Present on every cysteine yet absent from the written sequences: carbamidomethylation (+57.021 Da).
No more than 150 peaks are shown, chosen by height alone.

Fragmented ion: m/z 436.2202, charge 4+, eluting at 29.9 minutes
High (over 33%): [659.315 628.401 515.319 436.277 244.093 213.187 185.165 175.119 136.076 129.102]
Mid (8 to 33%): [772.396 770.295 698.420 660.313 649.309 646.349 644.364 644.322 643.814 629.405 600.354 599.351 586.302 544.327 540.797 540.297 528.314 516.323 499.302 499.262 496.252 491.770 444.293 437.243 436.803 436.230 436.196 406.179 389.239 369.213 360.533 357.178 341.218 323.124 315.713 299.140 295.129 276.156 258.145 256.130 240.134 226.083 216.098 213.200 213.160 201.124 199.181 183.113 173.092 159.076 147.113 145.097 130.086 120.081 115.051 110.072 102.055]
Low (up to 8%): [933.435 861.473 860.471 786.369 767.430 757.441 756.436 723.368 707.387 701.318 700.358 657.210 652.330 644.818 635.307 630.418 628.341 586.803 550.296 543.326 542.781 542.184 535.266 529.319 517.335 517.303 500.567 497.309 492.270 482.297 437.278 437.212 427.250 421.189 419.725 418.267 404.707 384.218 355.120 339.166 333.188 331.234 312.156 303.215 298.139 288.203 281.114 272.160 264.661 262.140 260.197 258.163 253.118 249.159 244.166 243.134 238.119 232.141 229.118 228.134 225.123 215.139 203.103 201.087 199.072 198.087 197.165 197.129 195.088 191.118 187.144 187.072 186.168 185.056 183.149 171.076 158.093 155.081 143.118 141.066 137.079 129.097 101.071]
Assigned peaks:
- 102.055: imm. E
- 110.072: imm. H
- 115.051: b2
- 129.102: y1-H2O
- 130.086: y1-NH3
- 147.113: y1
- 216.098: a3
- 226.083: b3-H2O
- 244.093: b3
- 258.145: y2-H2O
- 276.156: y2
- 315.713: y5++
- 389.239: y3
- 517.335: y4
- 542.781: y9++
- 586.302: y10++
- 586.803: y10++ 13C
- 630.418: y5
- 635.307: y11-NH3++
- 643.814: y11++
- 700.358: y12++
- 860.471: y7
- 861.473: y7 13C
Peptide call: GGEVLDSSHDDIKLEK
Match confidence: 0.99
Modified residues: none
Elemental formula: C73H120N20O29
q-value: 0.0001
Source protein: ATP-dependent clpX-like chaperone, mitochondrial (CLPX, O76031)
Residues whose order the peaks leave open: S8-H9

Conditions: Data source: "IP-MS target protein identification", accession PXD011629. Conditions of this sample: material: SDS-PAGE gel band of immunoprecipitate; treatment: immunoprecipitation with monoclonal antibody; extract: antibody pull-down, in-gel digest. Protease for the digest: trypsin. Ions fragmented via HCD.